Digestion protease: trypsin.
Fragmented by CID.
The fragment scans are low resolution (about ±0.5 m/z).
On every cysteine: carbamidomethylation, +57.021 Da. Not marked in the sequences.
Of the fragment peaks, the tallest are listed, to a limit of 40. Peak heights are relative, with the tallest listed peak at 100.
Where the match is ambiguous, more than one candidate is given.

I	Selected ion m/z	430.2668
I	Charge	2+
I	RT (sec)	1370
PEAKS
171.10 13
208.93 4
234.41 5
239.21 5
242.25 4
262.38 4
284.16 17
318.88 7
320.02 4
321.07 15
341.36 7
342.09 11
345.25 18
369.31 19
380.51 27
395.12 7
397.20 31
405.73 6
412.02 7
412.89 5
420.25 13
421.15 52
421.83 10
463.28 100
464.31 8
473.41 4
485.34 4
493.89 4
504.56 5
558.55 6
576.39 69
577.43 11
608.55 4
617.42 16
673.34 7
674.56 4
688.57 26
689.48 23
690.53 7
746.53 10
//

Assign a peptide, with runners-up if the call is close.
LGILGTASK (0.99)

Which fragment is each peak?
* 171.10 = b2
* 284.16 = b3
* 345.25 = y7++
* 369.31 = a4
* 397.20 = b4
* 421.15 = p-H2O++
* 463.28 = y5
* 464.31 = y5 M+1
* 576.39 = y6
* 577.43 = y6 M+1
* 608.55 = b7-H2O
* 689.48 = y7
* 690.53 = y7 M+1
* 746.53 = y8

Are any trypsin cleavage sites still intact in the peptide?
No, none.